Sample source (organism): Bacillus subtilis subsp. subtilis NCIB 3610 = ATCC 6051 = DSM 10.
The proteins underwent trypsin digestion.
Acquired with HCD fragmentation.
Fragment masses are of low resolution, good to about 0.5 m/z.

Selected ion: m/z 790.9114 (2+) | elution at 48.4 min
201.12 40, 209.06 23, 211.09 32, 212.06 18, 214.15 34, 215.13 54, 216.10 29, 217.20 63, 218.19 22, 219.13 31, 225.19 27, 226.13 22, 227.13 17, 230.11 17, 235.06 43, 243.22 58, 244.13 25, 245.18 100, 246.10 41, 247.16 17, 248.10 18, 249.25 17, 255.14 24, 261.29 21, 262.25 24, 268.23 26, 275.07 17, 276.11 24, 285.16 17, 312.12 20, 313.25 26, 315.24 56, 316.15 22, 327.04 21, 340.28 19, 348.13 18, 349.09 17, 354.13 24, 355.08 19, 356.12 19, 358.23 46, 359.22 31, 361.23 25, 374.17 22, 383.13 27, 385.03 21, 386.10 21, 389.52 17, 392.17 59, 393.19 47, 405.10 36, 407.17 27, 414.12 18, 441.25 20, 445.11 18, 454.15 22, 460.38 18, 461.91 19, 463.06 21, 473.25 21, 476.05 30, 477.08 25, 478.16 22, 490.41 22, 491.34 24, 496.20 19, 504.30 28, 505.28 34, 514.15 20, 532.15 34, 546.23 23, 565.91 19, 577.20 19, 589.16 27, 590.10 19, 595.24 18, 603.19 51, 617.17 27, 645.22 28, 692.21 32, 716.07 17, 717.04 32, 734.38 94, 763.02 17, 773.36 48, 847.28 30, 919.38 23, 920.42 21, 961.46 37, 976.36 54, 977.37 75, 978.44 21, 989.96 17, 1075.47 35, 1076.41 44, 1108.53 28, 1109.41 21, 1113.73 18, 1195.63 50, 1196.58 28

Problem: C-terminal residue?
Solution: Lysine [K].

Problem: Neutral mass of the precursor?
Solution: From (m/z − 1.00728) × 2 we get 1579.808 Da.

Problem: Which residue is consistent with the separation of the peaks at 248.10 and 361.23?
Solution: A residue mass of 113.08, that of leucine or isoleucine (L/I), matches the observed gap of 113.13.

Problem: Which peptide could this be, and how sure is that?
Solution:
1) TVNASFNIMNQLTK - 99%

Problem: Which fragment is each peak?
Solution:
734.38,y(6)+ or b(7)+
315.24,b(3)+
603.19,b(6)-NH3+ or y(5)+
1195.63,y(10)+
358.23,a(4)+
201.12,b(2)+
961.46,y(8)+
1196.58,y(10)+ isotope
1108.53,y(9)+
361.23,y(3)+
386.10,b(4)+
473.25,b(5)+
1109.41,y(9)+ isotope
248.10,y(2)+
230.11,y(2)-H2O+

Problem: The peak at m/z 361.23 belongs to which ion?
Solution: m/z 361.23 corresponds to y(3)+, i.e. the last 3 residues (LTK), charge 1+.

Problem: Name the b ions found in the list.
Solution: b2, b3, b4 and b5.